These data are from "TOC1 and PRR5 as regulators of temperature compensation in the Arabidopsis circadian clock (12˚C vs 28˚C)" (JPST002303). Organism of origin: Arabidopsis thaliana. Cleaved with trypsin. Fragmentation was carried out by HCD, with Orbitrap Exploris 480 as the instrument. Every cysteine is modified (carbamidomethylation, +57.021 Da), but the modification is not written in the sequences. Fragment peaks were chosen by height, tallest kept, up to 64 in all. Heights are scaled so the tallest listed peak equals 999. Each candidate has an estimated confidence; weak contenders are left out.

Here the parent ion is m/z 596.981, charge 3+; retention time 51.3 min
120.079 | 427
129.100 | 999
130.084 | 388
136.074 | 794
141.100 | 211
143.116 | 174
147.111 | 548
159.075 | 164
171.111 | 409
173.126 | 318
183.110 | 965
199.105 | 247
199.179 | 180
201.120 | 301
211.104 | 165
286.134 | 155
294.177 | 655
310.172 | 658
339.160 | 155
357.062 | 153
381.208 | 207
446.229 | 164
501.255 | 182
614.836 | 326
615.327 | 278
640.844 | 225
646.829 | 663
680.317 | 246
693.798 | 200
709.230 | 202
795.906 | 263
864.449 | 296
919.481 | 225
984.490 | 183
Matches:
#1 TPSLIFEHVNNKDFK: 90%
Modifications: none
Monoisotopic mass: 1787.9206 Da
Matched intensity: 41%
Backbone bonds with an ion: 6 of 14
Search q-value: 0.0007
Precursor neutral mass: 1787.921 Da
Ion assignments:
ion	m/z
y1-H2O	129.100
y2	294.177
y1	147.111
immonium F	120.079
a2	171.111
y1-NH3	130.084
y7	864.449
y13++	795.906
b2	199.105
b4-H2O	381.208
y8++	501.255
b3	286.134